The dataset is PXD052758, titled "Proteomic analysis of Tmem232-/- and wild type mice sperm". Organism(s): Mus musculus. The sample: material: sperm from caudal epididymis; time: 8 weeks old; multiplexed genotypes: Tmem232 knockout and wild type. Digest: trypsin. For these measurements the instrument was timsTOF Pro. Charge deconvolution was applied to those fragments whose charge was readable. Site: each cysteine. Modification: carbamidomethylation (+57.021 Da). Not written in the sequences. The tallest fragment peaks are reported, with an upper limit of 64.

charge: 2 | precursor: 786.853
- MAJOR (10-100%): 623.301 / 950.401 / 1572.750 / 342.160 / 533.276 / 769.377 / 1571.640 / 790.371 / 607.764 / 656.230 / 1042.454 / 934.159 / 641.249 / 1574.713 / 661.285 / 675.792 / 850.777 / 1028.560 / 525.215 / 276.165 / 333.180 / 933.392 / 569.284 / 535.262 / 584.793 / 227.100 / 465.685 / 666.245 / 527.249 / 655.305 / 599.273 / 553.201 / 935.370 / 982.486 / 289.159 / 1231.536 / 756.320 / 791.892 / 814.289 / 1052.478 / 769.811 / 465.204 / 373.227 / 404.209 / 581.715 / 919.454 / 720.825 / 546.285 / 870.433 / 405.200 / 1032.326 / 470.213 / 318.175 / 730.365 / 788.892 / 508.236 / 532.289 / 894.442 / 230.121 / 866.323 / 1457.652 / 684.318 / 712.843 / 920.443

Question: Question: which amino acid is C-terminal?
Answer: Proline (P)

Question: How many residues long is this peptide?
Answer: The peptide is 13 residues long.

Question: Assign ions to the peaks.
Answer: 342.160: y3, 623.301: y6, 276.165: b2, 533.276: b4, 790.371: b6, 950.401: b7, 1231.536: b10, 1457.652: b12, 227.100: y2-H2O, 508.236: y5-H2O, 933.392: b7-NH3, 607.764: b10-NH3^2

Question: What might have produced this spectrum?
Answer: KFQEQECPPSPEP (confidence 0.99)

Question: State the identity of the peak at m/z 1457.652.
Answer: The annotation at m/z 1457.652 is b12, which stands for the first 12 residues (KFQEQECPPSPE), charge 1+.

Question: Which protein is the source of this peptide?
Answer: Ras-related protein R-Ras2 (Rras2, P62071), residues 177 to 189.